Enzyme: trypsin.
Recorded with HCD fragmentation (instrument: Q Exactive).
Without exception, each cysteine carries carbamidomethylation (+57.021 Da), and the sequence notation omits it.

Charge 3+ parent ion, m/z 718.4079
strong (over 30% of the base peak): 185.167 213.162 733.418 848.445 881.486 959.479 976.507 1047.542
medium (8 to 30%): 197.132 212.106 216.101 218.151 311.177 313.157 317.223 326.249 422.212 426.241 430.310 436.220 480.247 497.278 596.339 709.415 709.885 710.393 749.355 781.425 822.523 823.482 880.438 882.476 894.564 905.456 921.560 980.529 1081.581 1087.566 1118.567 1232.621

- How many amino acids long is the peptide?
  21 amino acid residues.

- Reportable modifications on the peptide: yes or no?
  None.

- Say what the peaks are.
  218.151 [y2], 317.223 [y3], 430.310 [y4], 733.418 [y7], 848.445 [y8], 976.507 [y9], 1047.542 [y10], 1118.567 [y11], 1232.621 [y12], 213.162 [b2], 326.249 [b3], 822.523 [b8], 959.479 [y9-NH3], 480.247 [y9-NH3^2], 185.167 [a2], 212.106 [internal PN], 216.101 [internal NT], 426.241 [internal IPNT], 497.278 [internal PNTLA]

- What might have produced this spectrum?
  LVIPNTLAVNAAQDSTDLVAK [99%]

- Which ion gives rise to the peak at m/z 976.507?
  The peak at m/z 976.507 is y9: the last 9 residues (QDSTDLVAK), charge 1+.

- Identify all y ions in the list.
  y2, y3, y4, y7, y8, y9, y10, y11 and y12.

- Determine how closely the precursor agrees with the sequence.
  The computed m/z is 718.3986; the error is therefore +13.0 ppm.

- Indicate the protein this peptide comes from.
  T-complex protein 1 subunit alpha (TCP1, P17987), residues 446 to 466.